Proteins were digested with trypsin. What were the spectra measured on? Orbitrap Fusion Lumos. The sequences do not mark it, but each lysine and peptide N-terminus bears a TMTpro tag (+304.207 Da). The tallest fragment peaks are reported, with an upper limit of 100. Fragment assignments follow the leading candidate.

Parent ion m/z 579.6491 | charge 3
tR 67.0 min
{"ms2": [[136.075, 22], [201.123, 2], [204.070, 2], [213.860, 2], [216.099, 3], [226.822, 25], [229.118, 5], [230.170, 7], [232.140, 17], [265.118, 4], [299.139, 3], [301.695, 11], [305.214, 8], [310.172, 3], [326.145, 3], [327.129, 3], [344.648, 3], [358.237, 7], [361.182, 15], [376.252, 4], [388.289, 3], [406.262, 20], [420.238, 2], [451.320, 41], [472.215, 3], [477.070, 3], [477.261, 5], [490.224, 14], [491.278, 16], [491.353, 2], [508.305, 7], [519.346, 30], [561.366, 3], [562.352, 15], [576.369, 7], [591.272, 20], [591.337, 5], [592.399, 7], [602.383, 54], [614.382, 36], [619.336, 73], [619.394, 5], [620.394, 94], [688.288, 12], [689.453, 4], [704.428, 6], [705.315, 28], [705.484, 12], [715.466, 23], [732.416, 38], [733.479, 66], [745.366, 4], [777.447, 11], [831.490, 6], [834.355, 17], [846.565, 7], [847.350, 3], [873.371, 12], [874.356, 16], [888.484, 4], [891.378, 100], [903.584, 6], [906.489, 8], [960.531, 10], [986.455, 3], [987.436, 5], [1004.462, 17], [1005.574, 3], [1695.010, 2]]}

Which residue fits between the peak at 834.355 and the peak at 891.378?
A gap of 57.023 fits glycine (G), residue mass 57.021.

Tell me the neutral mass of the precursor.
Taking the proton mass 1.00728 off the m/z and then multiplying by 3 gives 1735.925 Da.

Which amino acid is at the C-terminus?
R, arginine.

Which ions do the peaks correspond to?
232.140 [y2], 361.182 [y3], 490.224 [y4], 591.272 [y5], 705.315 [y6], 834.355 [y7], 891.378 [y8], 1004.462 [y9], 406.262 [b1], 519.346 [b2], 620.394 [b3], 733.479 [b4], 846.565 [b5], 903.584 [b6], 472.215 [y4-H2O], 688.288 [y6-NH3], 344.648 [y6-NH3^2], 873.371 [y8-H2O], 874.356 [y8-NH3], 986.455 [y9-H2O], 987.436 [y9-NH3], 602.383 [b3-H2O], 715.466 [b4-H2O], 491.353 [a2], 592.399 [a3], 705.484 [a4], 216.099 [internal NT], 305.214 [tag ion]

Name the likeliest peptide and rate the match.
TLTLLGENTEEGR - secure
Probably mixed in: ADQIVEYYK, charge 3, m/z 579.66; its peaks: 451.320 [y1], 491.278 [b2], 614.382 [y2], 619.336 [b3], 732.416 [b4], 777.447 [y3], 831.490 [b5], 906.489 [y4], 960.531 [b6]